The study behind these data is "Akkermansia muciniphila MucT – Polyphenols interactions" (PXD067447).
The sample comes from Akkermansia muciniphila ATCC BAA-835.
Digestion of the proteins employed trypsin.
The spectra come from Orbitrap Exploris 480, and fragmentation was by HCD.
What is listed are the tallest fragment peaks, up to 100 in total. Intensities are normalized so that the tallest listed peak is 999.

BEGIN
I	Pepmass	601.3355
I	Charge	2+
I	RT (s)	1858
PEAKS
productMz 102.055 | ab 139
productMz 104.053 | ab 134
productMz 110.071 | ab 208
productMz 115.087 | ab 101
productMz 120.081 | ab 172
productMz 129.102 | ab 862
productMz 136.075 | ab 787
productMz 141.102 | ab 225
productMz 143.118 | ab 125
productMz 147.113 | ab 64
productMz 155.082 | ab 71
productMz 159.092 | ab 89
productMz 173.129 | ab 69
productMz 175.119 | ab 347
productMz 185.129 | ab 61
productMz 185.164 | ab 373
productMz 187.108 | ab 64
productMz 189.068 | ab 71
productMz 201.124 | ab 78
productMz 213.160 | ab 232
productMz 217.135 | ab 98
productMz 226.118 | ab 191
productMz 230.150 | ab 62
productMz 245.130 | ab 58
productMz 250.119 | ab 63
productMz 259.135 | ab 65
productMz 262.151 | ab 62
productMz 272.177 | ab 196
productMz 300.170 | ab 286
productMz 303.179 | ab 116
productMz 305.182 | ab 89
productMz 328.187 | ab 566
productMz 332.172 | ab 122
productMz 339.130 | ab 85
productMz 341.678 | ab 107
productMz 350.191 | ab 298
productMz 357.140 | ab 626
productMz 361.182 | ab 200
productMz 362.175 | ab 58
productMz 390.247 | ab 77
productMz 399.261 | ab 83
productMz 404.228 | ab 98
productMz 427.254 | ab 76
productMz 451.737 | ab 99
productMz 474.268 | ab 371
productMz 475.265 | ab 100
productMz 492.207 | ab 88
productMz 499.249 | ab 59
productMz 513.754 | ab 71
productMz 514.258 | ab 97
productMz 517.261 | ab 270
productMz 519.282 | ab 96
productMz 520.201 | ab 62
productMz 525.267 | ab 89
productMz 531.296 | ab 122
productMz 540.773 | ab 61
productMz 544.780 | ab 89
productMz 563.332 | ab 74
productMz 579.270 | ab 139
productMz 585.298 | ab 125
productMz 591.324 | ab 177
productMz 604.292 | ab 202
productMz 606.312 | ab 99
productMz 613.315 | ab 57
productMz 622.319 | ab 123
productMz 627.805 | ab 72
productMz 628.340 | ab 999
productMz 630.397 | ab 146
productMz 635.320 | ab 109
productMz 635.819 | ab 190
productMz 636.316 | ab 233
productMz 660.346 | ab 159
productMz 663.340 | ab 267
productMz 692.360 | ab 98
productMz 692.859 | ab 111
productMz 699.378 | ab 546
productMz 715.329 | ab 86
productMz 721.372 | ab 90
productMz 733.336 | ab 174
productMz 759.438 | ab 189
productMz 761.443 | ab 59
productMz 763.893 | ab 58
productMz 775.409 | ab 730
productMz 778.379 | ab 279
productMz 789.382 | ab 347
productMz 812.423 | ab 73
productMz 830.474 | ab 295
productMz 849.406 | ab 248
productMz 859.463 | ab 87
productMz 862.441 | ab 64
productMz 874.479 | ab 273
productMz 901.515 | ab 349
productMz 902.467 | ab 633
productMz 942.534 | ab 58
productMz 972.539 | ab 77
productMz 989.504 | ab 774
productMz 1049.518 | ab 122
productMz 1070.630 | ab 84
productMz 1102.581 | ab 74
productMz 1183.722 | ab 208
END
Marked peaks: 628.34 y5; 989.50 y8; 775.41 y6; 328.19 b3; 185.16 a2; 175.12 y1; 874.48 y7; 213.16 b2; 120.08 imm(F); 102.06 imm(E); 303.18 y2; 514.26 y4-NH3; 399.26 a4; 427.25 b4; 1102.58 y9
ID: VLDVFPVEQR
Chance of being right: 0.99
Other candidates: none in contention
Mods: none
Calculated monoisotopic mass: 1200.6503 Da
Precursor mass error: +5.1 ppm
Backbone bonds with an ion: 7 of 9
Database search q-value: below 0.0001
Taxon: Akkermansia muciniphila
Measured neutral mass: 1200.656 Da
Order not shown by the fragments: P6-E8
Probable second peptide in the scan: KNKWMAEHMLLLGIESPDGTK, charge 4, m/z 600.31; its peaks: 147.11 y1; 305.18 y3; 517.26 y5; 604.29 y6; 733.34 y7